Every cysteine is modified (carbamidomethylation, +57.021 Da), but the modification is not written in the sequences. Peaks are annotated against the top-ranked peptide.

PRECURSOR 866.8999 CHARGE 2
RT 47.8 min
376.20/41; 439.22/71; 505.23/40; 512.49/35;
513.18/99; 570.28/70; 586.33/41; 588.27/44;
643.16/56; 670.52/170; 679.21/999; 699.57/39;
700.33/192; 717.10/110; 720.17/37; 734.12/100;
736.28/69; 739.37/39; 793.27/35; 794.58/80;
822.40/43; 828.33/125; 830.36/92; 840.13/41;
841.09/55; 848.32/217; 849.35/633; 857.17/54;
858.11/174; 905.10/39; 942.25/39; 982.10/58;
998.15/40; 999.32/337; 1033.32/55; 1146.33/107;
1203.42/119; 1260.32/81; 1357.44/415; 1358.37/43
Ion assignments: 376.20: b4, 439.22: y4, 513.18: b6-NH3, 570.28: b7-NH3, 586.33: y5, 643.16: y6, 679.21: y14^2, 700.33: y7, 717.10: b8-NH3, 734.12: b8, 736.28: y15^2, 793.27: y17^2, 828.33: y8, 905.10: b10, 942.25: y9, 999.32: y10, 1033.32: b11, 1146.33: y11, 1203.42: y12, 1260.32: y13, 1357.44: y14, 1358.37: y14 iso1
Ranking:
1. FGGNPGGFGNQGGFGNSR[Label:13C(6)] - secure
Error: +2.5 ppm
Share of listed intensity explained: 63%
Species: Mus musculus

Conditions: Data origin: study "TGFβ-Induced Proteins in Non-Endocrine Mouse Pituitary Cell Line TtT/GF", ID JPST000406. Biological source: Mus musculus. Experimental condition: strain: TtT/GF; material: cultured cells; silac mix: vehicle (light) and SB431542 TGFβ receptor I inhibitor (heavy); fraction: fraction 20. The enzyme used for digestion was trypsin. Tandem mass spectra were obtained on LTQ Orbitrap. Fragment masses are of low resolution, good to about 0.5 m/z.